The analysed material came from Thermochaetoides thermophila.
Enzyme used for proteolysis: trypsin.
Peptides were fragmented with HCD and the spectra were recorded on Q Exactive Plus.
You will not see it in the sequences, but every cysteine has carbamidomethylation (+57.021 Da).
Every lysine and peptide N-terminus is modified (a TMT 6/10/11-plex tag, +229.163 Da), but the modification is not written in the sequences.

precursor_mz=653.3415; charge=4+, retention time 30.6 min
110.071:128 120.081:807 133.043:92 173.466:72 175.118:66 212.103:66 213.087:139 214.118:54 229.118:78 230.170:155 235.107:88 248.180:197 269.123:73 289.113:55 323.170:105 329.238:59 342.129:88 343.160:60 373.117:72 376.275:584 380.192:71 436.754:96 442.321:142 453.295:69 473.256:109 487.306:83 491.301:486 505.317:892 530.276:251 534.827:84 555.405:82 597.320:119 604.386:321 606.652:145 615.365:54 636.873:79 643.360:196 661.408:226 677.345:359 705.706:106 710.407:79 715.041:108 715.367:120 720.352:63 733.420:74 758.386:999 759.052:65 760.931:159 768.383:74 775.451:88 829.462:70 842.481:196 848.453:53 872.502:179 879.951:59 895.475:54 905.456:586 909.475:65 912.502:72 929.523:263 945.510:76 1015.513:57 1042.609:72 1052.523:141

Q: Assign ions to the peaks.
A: F immonium (120.08) | int PN (212.10) | int NV (214.12) | int ID (229.12) | intact tag (230.17) | int FS (235.11) | int GPN (269.12) | int SSN (289.11) | int NVE (343.16) | y1 (376.28) | y6^2 (436.75) | b2 (473.26) | y2-18 (487.31) | y2 (505.32) | b3 (530.28) | y3 (604.39) | a4 (615.37) | b4 (643.36) | y4 (661.41) | b5 (758.39) | y5 (775.45) | y6 (872.50) | b6 (905.46) | y7-17 (912.50) | y7 (929.52) | y8 (1042.61) | b7 (1052.52)

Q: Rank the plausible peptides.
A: DQGIDFFSSNVELGPNGVEK
Probability correct: 99%
Other candidates: -

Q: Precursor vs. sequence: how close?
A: By calculation the m/z is 653.3417, which means an error of -0.4 ppm.

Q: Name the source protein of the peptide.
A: Malate dehydrogenase (CTHT_0032190, G0S4Z3, Chaetomium thermophilum), residues 278 to 297.

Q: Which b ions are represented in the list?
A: b2, b3, b4, b5, b6 and b7.

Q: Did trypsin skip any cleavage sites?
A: Count: 0.